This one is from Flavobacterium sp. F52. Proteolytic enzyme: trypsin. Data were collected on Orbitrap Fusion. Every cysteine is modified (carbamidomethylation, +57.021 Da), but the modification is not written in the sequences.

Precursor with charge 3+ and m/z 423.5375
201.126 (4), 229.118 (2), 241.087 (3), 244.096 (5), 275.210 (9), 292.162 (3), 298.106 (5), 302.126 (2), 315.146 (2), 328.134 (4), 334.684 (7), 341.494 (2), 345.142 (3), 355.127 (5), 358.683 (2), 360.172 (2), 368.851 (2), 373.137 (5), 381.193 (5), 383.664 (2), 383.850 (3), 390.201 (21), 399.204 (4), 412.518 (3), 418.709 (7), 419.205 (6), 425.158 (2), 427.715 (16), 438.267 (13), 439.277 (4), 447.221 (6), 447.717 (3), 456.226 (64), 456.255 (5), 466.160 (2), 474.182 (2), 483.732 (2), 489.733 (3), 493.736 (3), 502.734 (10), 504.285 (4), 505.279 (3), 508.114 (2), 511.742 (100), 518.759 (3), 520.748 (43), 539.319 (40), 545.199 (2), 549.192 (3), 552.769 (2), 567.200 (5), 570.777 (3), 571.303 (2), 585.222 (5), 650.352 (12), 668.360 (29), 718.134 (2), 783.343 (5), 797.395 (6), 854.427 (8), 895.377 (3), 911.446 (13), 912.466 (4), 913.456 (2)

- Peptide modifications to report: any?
  No reportable modification.

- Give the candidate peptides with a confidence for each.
  1. EVEGGEETYKK (0.99)

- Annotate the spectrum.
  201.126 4 a2
229.118 2 b2
241.087 3 n/a
244.096 5 n/a
275.210 9 y2
292.162 3 n/a
298.106 5 n/a
302.126 2 n/a
315.146 2 n/a
328.134 4 n/a
334.684 7 y5(2+)
341.494 2 n/a
345.142 3 n/a
355.127 5 n/a
358.683 2 n/a
360.172 2 n/a
368.851 2 n/a
373.137 5 internal EGGE
381.193 5 n/a
383.664 2 n/a
383.850 3 n/a
390.201 21 y6-18(2+)
399.204 4 y6(2+)
412.518 3 n/a
418.709 7 y7-18(2+)
419.205 6 y7-17(2+)
425.158 2 n/a
427.715 16 y7(2+)
438.267 13 y3
439.277 4 n/a
447.221 6 y8-18(2+)
447.717 3 y8-17(2+)
456.226 64 y8(2+)
456.255 5 n/a
466.160 2 n/a
474.182 2 n/a
483.732 2 n/a
489.733 3 n/a
493.736 3 n/a
502.734 10 n/a
504.285 4 n/a
505.279 3 n/a
508.114 2 n/a
511.742 100 y9-18(2+)
518.759 3 n/a
520.748 43 y9(2+)
539.319 40 y4
545.199 2 n/a
549.192 3 n/a
552.769 2 n/a
567.200 5 n/a
570.777 3 n/a
571.303 2 n/a
585.222 5 n/a
650.352 12 y5-18
668.360 29 y5
718.134 2 n/a
783.343 5 n/a
797.395 6 y6
854.427 8 y7
895.377 3 n/a
911.446 13 y8
912.466 4 n/a
913.456 2 n/a